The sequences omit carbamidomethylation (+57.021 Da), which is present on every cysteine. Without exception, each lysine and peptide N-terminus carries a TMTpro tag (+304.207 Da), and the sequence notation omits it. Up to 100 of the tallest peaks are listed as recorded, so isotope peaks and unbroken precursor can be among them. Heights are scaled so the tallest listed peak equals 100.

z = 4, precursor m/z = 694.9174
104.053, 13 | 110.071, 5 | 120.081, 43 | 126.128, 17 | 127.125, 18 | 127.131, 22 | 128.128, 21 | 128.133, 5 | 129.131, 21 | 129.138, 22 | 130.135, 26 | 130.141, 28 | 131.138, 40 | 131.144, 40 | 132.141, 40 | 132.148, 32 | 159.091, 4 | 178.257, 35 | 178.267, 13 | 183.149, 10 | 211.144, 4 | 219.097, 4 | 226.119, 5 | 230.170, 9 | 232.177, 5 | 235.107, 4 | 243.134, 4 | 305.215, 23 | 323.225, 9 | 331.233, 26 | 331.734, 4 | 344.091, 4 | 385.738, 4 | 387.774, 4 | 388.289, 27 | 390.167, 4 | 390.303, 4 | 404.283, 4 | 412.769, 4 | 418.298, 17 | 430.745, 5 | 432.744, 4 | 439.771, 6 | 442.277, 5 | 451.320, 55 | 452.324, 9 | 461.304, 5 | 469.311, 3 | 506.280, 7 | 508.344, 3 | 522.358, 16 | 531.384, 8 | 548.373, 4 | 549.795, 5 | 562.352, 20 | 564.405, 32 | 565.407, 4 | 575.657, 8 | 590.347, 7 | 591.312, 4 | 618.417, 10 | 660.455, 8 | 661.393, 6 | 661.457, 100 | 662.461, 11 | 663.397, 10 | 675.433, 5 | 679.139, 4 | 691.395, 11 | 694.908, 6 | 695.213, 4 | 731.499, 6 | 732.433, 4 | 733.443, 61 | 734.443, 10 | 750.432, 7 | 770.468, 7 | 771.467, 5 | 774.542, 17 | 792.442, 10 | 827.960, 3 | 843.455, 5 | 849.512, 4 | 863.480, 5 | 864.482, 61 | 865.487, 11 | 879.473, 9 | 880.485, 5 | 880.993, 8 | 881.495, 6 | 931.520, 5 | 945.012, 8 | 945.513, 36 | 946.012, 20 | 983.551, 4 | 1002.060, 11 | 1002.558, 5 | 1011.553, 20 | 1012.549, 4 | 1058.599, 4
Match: ILSDMFSTEKEILPLK 99%
PTMs: only the fixed ones; Calculated mass: 2775.6278 Da; Precursor mass error: +4.6 ppm; Intensity explained: 77%; Backbone bonds with an ion: 12 of 15; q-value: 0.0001; Species: Mus musculus
Fragment matches: 451.32 is y1 +K | 564.41 is y2 +L | 661.46 is y3 +P | 331.23 is y3²⁺ | 774.54 is y4 +L | 387.77 is y4²⁺ | 418.30 is b1 +I | 531.38 is b2 +L | 618.42 is b3 +S | 733.44 is b4 +D | 864.48 is b5 +M | 1011.55 is b6 +F | 880.99 is b10²⁺ | 945.51 is b11²⁺ +E | 1002.06 is b12²⁺ +I | 1058.60 is b13²⁺ +L | 390.30 is a1 | 983.55 is a6 | 183.15 is internal LP-CO | 211.14 is internal LP | 235.11 is internal FS | 243.13 is internal EI | 562.35 is internal EK | 663.40 is internal TEK | 675.43 is internal KEI | 691.40 is internal EKE | 750.43 is internal STEK | 792.44 is internal TEKE | 104.05 is immonium M | 120.08 is immonium F | 305.22 is cleaved tag | 126.13 is reporter | 127.13 is reporter | 127.13 is reporter | 128.13 is reporter | 128.13 is reporter | 129.13 is reporter | 129.14 is reporter | 130.14 is reporter | 130.14 is reporter | 131.14 is reporter | 131.14 is reporter | 132.14 is reporter | 132.15 is reporter | 331.73 is y3²⁺ 13C | 452.32 is y1 13C | 565.41 is y2 13C | 662.46 is y3 13C | 734.44 is b4 13C | 865.49 is b5 13C | 881.50 is b10²⁺ 13C | 946.01 is b11²⁺ 13C | 1002.56 is b12²⁺ 13C | 1012.55 is b6 13C

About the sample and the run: Source species: Mus musculus. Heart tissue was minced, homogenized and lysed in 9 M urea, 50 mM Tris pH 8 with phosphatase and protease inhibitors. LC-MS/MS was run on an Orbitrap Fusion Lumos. Sample conditions: material: heart. The sample was digested using trypsin. Note that the data were acquired on Orbitrap Fusion Lumos with HCD fragmentation.